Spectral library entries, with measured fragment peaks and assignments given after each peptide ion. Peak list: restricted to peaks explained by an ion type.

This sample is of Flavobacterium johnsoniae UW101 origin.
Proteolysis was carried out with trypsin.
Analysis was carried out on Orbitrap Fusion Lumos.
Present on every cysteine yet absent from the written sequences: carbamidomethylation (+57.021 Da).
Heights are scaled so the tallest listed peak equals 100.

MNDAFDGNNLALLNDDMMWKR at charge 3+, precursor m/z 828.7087
175.119: 27 <y(1)>
200.139: 5 <int. NL-CO>
218.096: 5 <a(2)>
228.134: 9 <int. NL>
229.065: 15 <b(2)-NH3>
230.078: 23 <int. ND>
246.091: 28 <b(2)>
263.104: 5 <int. FD>
286.115: 6 <int. GNN>
287.100: 5 <int. DGN>
299.172: 5 <int. NLA>
301.115: 24 <int. NDA>
303.215: 10 <y(2)>
334.141: 6 <int. DAF>
344.091: 12 <b(3)-NH3>
345.105: 6 <int. NDD>
361.118: 58 <b(3)>
399.199: 5 <int. GNNL>
401.142: 9 <int. DGNN>
404.161: 5 <a(4)>
415.129: 10 <b(4)-NH3>
432.157: 7 <b(4)>
458.188: 6 <int. LNDD>
489.294: 18 <y(3)>
620.336: 13 <y(4)>
751.374: 40 <y(5)>
866.402: 38 <y(6)>
962.335: 5 <b(9)-NH3>
979.359: 7 <b(9)>
981.429: 22 <y(7)>
1078.443: 16 <y(8)-NH3>
1095.470: 86 <y(8)>
1191.532: 11 <y(9)-NH3>
1208.554: 100 <y(9)>
1304.614: 11 <y(10)-NH3>
1321.639: 78 <y(10)>
1375.653: 12 <y(11)-NH3>
1376.666: 12 <y(11)-NH3 iso1>
1392.675: 87 <y(11)>
1505.756: 21 <y(12)>
1619.799: 6 <y(13)>
1620.808: 8 <y(13) iso1>
Confidence: secure

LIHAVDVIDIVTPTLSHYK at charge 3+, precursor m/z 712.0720
173.129: 7 <int. VT-CO>
187.144: 8 <int. TL-CO>
197.128: 9 <int. TL-H2O>
199.181: 14 <a(2)>
201.124: 16 <int. VT>
209.104: 23 <int. HA>
215.139: 8 <int. TL>
227.175: 19 <b(2)>
310.177: 41 <y(2)>
364.234: 22 <b(3)>
423.230: 10 <y(7)++>
435.272: 16 <b(4)>
488.778: 11 <b(9)++>
534.266: 14 <y(4)>
536.282: 16 <int. PTLSH>
647.350: 10 <y(5)>
649.367: 26 <b(6)>
748.433: 44 <b(7)>
845.454: 70 <y(7)>
861.522: 10 <b(8)>
946.499: 62 <y(8)>
976.546: 100 <b(9)>
1045.574: 18 <y(9)>
1089.637: 23 <b(10)>
1273.685: 16 <y(11)>
Confidence: secure

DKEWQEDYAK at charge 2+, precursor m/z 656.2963
129.102: 100 <y(1)-H2O>
130.086: 22 <y(1)-NH3>
136.075: 42 <immonium Y>
147.113: 43 <y(1)>
218.150: 19 <y(2)>
226.119: 39 <b(2)-H2O>
244.130: 28 <b(2)>
355.161: 26 <b(3)-H2O>
373.135: 14 <int. QED>
373.171: 35 <b(3)>
381.214: 34 <y(3)>
496.241: 19 <y(4)>
598.784: 16 <y(9)++>
625.281: 26 <y(5)>
736.314: 18 <y(6)-NH3>
753.345: 16 <y(6)>
931.378: 18 <b(7)>
939.421: 72 <y(7)>
1068.463: 61 <y(8)>
Confidence: secure